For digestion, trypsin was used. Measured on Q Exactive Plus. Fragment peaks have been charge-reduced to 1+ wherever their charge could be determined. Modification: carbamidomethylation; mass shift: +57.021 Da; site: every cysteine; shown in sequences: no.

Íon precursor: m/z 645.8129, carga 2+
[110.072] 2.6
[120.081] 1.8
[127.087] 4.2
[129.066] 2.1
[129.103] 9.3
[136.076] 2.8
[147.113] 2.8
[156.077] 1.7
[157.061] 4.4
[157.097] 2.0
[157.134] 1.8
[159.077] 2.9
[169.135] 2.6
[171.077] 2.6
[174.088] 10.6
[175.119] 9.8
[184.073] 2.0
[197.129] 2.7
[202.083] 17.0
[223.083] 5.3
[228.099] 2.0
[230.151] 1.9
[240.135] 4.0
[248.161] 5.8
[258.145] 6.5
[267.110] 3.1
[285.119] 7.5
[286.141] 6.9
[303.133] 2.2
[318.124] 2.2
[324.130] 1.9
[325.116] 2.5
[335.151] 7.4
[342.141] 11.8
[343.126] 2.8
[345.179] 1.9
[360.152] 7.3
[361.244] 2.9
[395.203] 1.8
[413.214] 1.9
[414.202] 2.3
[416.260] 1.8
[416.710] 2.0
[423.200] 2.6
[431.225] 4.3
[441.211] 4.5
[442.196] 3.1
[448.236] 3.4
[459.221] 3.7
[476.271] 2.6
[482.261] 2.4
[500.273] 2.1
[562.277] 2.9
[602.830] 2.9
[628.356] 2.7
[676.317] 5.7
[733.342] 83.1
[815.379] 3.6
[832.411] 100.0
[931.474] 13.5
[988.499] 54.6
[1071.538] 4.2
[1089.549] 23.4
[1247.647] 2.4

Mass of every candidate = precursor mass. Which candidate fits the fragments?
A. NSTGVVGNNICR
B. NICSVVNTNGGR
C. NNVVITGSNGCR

Chosen: A (NSTGVVGNNICR). Count the b and y ions that match: 15 for A, 1 for B and 2 for C.

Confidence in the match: near certain
Identified fragments: int(GV-CO) (129.103), int(GV) (157.097), int(TG) (159.077), a(2) (174.088), y(1) (175.119), b(2)-H2O (184.073), b(2) (202.083), int(TGV-H2O) (240.135), int(TGV) (258.145), b(3)-H2O (285.119), b(3) (303.133), y(2)-NH3 (318.124), y(2) (335.151), b(4)-H2O (342.141), b(4)-NH3 (343.126), int(STGV) (345.179), b(4) (360.152), y(7)++ (416.710), a(5) (431.225), b(5)-H2O (441.211), b(5)-NH3 (442.196), y(3) (448.236), b(5) (459.221), y(4) (562.277), y(5) (676.317), y(6) (733.342), y(7)-NH3 (815.379), y(7) (832.411), y(8) (931.474), y(9) (988.499), y(10)-H2O (1071.538), y(10) (1089.549)